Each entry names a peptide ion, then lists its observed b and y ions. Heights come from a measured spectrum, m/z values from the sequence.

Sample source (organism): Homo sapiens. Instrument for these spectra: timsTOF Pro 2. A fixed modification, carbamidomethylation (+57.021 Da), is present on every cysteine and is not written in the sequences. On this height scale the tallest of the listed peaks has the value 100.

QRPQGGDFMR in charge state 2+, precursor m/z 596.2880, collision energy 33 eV
907.409  82 = y8, 810.356  20 = y7, 739.348  100 = b7, 624.321  41 = b6, 510.278  45 = b4, 453.228  22 = y3

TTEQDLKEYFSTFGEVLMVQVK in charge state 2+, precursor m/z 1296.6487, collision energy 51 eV
816.501  24 = y7, 816.410  20 = b7, 688.315  20 = b6, 575.231  58 = b5, 374.240  100 = y3

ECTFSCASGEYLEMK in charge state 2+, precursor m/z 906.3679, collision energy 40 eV
1522.655  62 = y13, 1421.608  54 = y12, 1292.456  18 = b11, 1274.539  96 = y11, 1187.507  44 = y10, 1129.392  40 = b10, 1027.476  63 = y9, 956.439  100 = y8, 869.407  32 = y7, 856.296  18 = b7,
812.386  19 = y6, 785.259  37 = b6, 683.343  66 = y5, 538.197  53 = b4, 520.280  84 = y4, 407.196  74 = y3, 391.128  78 = b3, 290.081  54 = b2

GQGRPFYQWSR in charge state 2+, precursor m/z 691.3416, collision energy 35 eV
1207.564  30 = b10, 1120.532  30 = b9, 983.473  100 = y7, 934.453  57 = b8, 886.421  14 = y6, 806.394  37 = b7, 739.352  12 = y5, 643.331  28 = b6, 576.289  83 = y4, 448.230  29 = y3,
399.210  52 = b4

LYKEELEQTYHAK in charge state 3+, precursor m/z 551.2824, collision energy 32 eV
1375.685  3 = y11, 1247.590  19 = y10, 1118.548  3 = y9, 1033.520  12 = b8, 989.505  10 = y8, 905.461  12 = b7, 876.421  29 = y7, 776.419  30 = b6, 769.878  7 = y12(2+), 747.378  47 = y6,
688.346  45 = y11(2+), 663.335  100 = b5, 649.319  6 = b10(2+), 624.299  18 = y10(2+), 619.320  83 = y5, 559.777  3 = y9(2+), 534.292  29 = b4, 518.272  58 = y4, 517.264  24 = b8(2+), 495.256  7 = y8(2+),
453.234  19 = b7(2+), 438.714  11 = y7(2+), 405.250  16 = b3, 374.193  3 = y6(2+), 355.209  86 = y3, 310.164  17 = y5(2+), 277.155  16 = b2, 267.650  11 = b4(2+), 218.150  23 = y2

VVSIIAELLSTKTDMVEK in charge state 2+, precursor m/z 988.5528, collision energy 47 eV
1577.845  12 = y14, 1464.761  11 = y13, 1393.724  56 = y12, 1264.682  24 = y11, 1151.598  28 = y10, 1038.514  31 = y9, 951.482  41 = y8, 938.592  24 = b9, 850.434  27 = y7, 825.508  24 = b8,
722.339  99 = y6, 712.424  22 = b7, 583.381  41 = b6, 512.344  11 = b5, 506.264  90 = y4, 399.260  100 = b4, 375.224  11 = y3, 276.155  10 = y2